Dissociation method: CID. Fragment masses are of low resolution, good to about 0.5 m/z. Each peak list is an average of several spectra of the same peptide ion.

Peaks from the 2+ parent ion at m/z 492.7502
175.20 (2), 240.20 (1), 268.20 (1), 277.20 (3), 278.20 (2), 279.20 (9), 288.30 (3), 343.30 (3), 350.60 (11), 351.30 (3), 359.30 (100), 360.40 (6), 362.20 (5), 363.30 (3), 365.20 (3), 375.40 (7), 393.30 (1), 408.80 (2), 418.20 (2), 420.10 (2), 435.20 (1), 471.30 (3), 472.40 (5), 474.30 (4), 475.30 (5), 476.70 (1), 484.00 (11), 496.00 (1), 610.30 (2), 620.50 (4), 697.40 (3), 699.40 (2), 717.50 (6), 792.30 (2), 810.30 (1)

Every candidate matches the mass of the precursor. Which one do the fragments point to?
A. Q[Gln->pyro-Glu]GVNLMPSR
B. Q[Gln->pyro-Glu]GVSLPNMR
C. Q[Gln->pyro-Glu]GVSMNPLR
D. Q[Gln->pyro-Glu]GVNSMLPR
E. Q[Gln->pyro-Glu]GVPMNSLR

Q[Gln->pyro-Glu]GVPMNSLR (E). b and y ions matched: 6 for A, 7 for B, 8 for C, 6 for D and 13 for E.

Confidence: 99%
Fragment annotation:
  175.20 y1
  240.20 a3
  268.20 b3
  288.30 y2
  350.60 y6-H2O++
  359.30 y6++
  365.20 b4
  375.40 y3
  471.30 y4-H2O
  472.40 y4-NH3
  484.00 prec-H2O++
  620.50 y5
  697.40 b7
  717.50 y6